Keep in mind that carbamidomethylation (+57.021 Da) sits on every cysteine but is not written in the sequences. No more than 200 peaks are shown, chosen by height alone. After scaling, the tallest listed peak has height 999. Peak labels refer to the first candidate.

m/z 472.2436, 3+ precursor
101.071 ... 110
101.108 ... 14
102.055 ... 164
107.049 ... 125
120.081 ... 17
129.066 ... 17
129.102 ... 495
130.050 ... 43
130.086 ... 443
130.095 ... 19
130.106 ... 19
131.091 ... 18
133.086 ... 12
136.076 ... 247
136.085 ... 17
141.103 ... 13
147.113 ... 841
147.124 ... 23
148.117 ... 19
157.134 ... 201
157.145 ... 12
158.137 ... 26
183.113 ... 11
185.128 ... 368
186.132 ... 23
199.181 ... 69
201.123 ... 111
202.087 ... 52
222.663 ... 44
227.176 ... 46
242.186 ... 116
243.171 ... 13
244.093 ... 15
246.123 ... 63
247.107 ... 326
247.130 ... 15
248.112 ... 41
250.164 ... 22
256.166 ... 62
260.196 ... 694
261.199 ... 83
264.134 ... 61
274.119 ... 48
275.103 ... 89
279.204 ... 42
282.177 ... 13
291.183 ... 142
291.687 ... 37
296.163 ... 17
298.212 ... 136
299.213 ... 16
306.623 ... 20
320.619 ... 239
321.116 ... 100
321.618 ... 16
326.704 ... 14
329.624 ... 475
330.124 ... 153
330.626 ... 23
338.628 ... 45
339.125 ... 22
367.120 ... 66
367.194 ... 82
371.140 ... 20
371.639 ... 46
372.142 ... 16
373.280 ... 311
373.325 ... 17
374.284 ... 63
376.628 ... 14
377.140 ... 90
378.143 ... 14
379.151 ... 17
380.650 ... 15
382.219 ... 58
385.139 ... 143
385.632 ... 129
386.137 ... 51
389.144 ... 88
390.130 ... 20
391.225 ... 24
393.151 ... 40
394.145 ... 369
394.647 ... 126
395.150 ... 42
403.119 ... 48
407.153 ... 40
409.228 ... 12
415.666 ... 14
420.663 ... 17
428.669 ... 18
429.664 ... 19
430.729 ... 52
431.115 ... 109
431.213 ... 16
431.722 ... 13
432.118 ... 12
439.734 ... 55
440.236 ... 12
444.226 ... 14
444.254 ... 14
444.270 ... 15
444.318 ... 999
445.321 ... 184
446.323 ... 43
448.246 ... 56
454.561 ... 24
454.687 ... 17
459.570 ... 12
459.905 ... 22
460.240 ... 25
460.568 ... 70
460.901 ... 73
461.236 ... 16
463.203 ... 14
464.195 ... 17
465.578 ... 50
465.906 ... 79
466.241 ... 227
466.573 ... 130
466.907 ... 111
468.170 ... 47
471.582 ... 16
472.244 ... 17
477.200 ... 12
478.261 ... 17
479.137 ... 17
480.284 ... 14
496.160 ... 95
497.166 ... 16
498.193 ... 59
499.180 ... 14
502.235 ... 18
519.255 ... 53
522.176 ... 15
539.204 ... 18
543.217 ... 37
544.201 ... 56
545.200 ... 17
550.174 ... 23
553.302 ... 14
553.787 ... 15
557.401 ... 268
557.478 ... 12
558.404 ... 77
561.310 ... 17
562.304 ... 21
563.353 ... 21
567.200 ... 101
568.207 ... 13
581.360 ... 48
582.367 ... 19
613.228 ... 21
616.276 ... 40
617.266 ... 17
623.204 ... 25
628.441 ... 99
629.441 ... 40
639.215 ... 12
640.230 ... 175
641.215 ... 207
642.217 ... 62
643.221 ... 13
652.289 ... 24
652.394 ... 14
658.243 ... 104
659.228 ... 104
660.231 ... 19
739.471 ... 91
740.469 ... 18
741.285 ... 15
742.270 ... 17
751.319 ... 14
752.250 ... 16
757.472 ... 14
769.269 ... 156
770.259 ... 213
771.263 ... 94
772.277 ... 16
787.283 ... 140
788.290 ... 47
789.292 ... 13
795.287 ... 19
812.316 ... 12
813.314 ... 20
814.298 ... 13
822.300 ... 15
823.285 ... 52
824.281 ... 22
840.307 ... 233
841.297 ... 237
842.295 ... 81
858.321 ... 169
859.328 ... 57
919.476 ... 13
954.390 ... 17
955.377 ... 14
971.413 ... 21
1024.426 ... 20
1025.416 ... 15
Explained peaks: 101.071 = a1, 101.108 = imm(K), 102.055 = imm(E), 129.102 = y1-H2O, 130.086 = y1-NH3, 131.091 = y1-NH3 isotope, 136.076 = imm(Y), 147.113 = y1, 148.117 = y1 isotope, 157.134 = internal AI-CO, 158.137 = internal AI-CO isotope, 185.128 = internal AI, 186.132 = internal AI isotope, 199.181 = internal LL-CO, 222.663 = y4²⁺, 227.176 = internal LL, 242.186 = y2-H2O, 243.171 = y2-NH3, 244.093 = internal NE, 256.166 = internal AIA, 260.196 = y2, 261.199 = y2 isotope, 264.134 = a2, 274.119 = b2-H2O, 275.103 = b2-NH3, 279.204 = y5²⁺, 298.212 = internal IAL, 299.213 = internal IAL isotope, 367.120 = internal D[Cation:Al]IN, 373.280 = y3, 374.284 = y3 isotope, 403.119 = a3, 431.115 = b3, 432.118 = b3 isotope, 444.318 = y4, 445.321 = y4 isotope, 446.323 = y4 2nd isotope, 466.241 = p-H2O³⁺, 466.573 = p-H2O³⁺ isotope, 466.907 = p-H2O³⁺ 2nd isotope, 472.244 = p³⁺, 496.160 = internal D[Cation:Al]INE, 497.166 = internal D[Cation:Al]INE isotope, 544.201 = b4, 545.200 = b4 isotope, 553.302 = y10-H2O²⁺, 553.787 = y10-NH3²⁺, 557.401 = y5, 558.404 = y5 isotope, 562.304 = y10²⁺, 628.441 = y6, 629.441 = y6 isotope, 640.230 = b5-H2O, 641.215 = b5-NH3, 642.217 = b5-NH3 isotope, 643.221 = b5-NH3 2nd isotope, 658.243 = b5, 739.471 = y7-H2O, 740.469 = y7-H2O isotope, 757.472 = y7, 769.269 = b6-H2O, 770.259 = b6-NH3, 771.263 = b6-NH3 isotope, 787.283 = b6, 788.290 = b6 isotope, 789.292 = b6 2nd isotope, 840.307 = b7-H2O, 841.297 = b7-NH3, 842.295 = b7-NH3 isotope, 858.321 = b7, 859.328 = b7 isotope, 954.390 = b8-NH3, 971.413 = b8, 1024.426 = b9-H2O, 1025.416 = b9-NH3
First choice: QYDINEAIALLK with an aluminium ion in place of three protons (+23.958 Da); the site is not settled
Match confidence: high

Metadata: Recorded for this sample: method: data-dependent acquisition. Protein cleavage by trypsin. The experiment used HCD for fragmentation.